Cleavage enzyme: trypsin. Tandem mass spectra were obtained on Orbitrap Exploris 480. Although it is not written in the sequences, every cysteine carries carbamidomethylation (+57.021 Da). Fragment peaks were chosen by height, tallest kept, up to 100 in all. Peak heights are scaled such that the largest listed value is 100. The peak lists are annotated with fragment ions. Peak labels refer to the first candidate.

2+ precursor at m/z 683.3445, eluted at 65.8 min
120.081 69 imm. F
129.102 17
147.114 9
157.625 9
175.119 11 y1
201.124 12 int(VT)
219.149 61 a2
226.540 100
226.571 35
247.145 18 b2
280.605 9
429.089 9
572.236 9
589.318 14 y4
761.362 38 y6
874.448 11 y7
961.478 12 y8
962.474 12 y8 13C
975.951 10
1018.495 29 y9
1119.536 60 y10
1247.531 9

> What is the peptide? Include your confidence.
- FVTGSIGDEWVR - very high, 99%

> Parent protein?
Serine-threonine kinase receptor-associated protein (FOMPIDRAFT_41601, S8EP15, Fomitopsis schrenkii), residues 249 to 260.

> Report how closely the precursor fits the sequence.
Against the calculated m/z of 683.3435, the error is +1.5 ppm.

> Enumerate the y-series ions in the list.
y1, y4, y6, y7, y8, y9 and y10.